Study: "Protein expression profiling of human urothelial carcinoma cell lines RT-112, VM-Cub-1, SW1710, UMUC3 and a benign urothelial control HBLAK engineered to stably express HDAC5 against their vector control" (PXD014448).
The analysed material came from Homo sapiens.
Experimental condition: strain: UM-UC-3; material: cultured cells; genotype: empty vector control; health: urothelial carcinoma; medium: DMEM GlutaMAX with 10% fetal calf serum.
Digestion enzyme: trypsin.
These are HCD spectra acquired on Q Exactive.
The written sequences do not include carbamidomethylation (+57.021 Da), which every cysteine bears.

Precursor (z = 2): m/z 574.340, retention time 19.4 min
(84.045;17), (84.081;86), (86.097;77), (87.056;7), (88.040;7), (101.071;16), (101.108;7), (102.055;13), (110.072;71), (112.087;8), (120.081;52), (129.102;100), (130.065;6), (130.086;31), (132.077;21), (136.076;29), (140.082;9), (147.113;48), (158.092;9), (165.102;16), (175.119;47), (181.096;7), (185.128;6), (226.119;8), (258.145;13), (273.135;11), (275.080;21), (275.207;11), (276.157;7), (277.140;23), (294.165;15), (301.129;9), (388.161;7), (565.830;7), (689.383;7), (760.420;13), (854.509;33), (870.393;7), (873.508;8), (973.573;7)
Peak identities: 175.119 = y1, 854.509 = y7, 294.165 = b2, 973.573 = b8, 158.092 = y1-NH3, 276.157 = b2-H2O, 277.140 = b2-NH3, 565.830 = precursor-NH3²⁺, 84.045 = imm E-H2O, 86.097 = imm L/I, 101.071 = imm Q, 102.055 = imm E, 110.072 = imm H, 112.087 = imm R-NH3
What it could be: {"HRPQLLVER": "90%"}
Elemental formula: C50H86N18O13
Share of listed intensity explained: 39%
Backbone bonds with an ion: 2 of 8
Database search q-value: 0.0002
Protein match: Glutamine--tRNA ligase (QARS1, P47897)
Neutral mass: 1146.665 Da
Residues whose order the peaks leave open: H1-R2, P3-E8